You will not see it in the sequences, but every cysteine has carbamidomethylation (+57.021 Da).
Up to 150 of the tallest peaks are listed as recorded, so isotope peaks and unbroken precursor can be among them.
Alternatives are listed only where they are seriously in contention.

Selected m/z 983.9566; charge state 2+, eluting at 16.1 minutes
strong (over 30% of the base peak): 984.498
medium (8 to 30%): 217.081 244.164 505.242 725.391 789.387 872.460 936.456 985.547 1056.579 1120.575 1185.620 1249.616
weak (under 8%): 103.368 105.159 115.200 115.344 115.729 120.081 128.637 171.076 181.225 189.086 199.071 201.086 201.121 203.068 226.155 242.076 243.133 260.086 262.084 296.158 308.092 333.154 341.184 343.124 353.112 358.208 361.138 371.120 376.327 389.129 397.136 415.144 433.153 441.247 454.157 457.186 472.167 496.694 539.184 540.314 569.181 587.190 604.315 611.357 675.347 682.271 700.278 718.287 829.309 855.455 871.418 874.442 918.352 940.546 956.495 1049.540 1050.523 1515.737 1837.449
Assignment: GDSETDLEALFNAVM(+15.99)NPK
Confidence in the match: very high, 99%
Other candidates: nothing close
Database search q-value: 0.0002
Identified fragments:
120.081	F immonium
189.086	int(SE-28)
199.071	int(SE-18)
201.086	int(EA)
203.068	int(DS)
217.081	int(SE)
226.155	y2-18
242.076	b3-18
243.133	int(LE)
244.164	y2
260.086	b3
262.084	int(M(+15.99)N)
333.154	int(FNA)
341.184	y3-17
358.208	y3
371.120	b4-18
389.129	b4
433.153	int(DSET)
441.247	y4-64
472.167	b5-18
505.242	y4
540.314	y5-64
587.190	b6-18
604.315	y5
675.347	y6
700.278	b7-18
718.287	b7
725.391	y7-64
789.387	y7
829.309	b8-18
872.460	y8-64
936.456	y8
985.547	y9-64
1049.540	y9
1056.579	y10-64
1120.575	y10
1185.620	y11-64
1249.616	y11

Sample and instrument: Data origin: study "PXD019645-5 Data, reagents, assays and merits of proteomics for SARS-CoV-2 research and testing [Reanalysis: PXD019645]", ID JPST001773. Enzyme used for proteolysis: trypsin. Source instrument: Orbitrap Fusion Lumos.